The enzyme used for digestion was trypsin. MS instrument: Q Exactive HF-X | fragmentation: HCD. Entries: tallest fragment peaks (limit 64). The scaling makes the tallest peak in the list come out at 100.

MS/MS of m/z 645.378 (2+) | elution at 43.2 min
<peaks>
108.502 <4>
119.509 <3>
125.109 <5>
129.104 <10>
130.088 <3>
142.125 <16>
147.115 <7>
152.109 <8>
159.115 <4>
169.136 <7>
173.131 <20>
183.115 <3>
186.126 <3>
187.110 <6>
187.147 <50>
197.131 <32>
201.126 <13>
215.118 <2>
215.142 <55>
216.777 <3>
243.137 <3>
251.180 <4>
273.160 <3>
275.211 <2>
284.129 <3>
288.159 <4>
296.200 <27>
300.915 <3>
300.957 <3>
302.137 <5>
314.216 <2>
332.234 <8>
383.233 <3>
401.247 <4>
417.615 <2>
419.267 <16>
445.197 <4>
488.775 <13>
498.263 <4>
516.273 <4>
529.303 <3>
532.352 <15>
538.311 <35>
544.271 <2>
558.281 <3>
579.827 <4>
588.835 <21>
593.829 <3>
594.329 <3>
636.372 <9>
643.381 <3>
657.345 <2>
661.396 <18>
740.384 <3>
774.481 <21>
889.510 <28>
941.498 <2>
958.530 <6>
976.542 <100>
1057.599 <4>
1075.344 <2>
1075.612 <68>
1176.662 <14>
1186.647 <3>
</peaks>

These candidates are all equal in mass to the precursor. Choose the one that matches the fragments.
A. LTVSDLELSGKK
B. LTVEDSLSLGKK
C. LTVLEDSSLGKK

Answer: A

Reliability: secure, 99%
Ion assignments: 129.104 y1-H2O | 130.088 y1-NH3 | 147.115 y1 | 159.115 int(VS-CO) | 173.131 int(TV-CO) | 183.115 int(TV-H2O) | 186.126 int(GK) | 187.110 int(VS) | 187.147 a2 | 197.131 b2-H2O | 201.126 int(TV) | 215.142 b2 | 243.137 int(LE) | 273.160 int(SGK) | 275.211 y2 | 284.129 int(VSD-H2O) | 288.159 int(TVS) | 296.200 b3-H2O | 302.137 int(VSD) | 332.234 y3 | 383.233 b4-H2O | 401.247 b4 | 419.267 y4 | 445.197 int(SDLE) | 488.775 y9 2+ | 498.263 b5-H2O | 516.273 b5 | 529.303 y10-H2O 2+ | 532.352 y5 | 538.311 y10 2+ | 579.827 y11-H2O 2+ | 588.835 y11 2+ | 636.372 prec-H2O 2+ | 643.381 y6-H2O | 661.396 y6 | 774.481 y7 | 889.510 y8 | 958.530 y9-H2O | 976.542 y9 | 1057.599 y10-H2O | 1075.612 y10 | 1176.662 y11